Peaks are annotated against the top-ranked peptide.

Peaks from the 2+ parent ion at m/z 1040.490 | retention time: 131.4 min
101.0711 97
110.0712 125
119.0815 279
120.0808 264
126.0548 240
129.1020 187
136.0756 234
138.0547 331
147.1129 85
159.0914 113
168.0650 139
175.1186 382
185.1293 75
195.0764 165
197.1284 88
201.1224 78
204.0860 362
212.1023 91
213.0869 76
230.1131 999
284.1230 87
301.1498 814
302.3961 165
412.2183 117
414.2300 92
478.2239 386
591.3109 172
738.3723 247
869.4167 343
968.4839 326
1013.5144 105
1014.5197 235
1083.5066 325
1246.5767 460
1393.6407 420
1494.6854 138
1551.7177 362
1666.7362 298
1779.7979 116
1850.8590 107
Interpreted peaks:
| m/z | ion |
|---|---|
| 175.1186 | y1 |
| 478.2239 | y4 |
| 591.3109 | y5 |
| 738.3723 | y6 |
| 869.4167 | y7 |
| 968.4839 | y8 |
| 1083.5066 | y9 |
| 1246.5767 | y10 |
| 1393.6407 | y11 |
| 1494.6854 | y12 |
| 1551.7177 | y13 |
| 1666.7362 | y14 |
| 1850.8590 | y16 |
| 230.1131 | b2 |
| 301.1498 | b3 |
| 414.2300 | b4 |
| 212.1023 | b2-18 |
| 213.0869 | b2-17 |
| 284.1230 | b3-17 |
| 185.1293 | internal AL |
| 201.1224 | internal IS |
| 101.0711 | imm(Q) |
| 120.0808 | imm(F) |
| 136.0756 | imm(Y) |
First choice: TQALDGTFYDVMFISTDR - 75% / TQALDGTFYDVMFLSTDR - 25%
These differ only by I and L, which have the same mass.
Measured neutral mass: 2078.965 Da

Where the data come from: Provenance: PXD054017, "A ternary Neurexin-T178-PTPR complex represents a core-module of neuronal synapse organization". The study covers Mus musculus and Rattus norvegicus. Recorded for this sample: material: brain membrane fraction; treatment: none (input membranes); method: Q Exactive HF-X, HCD top25. Peptides were produced with trypsin as the protease. Ions fragmented via HCD.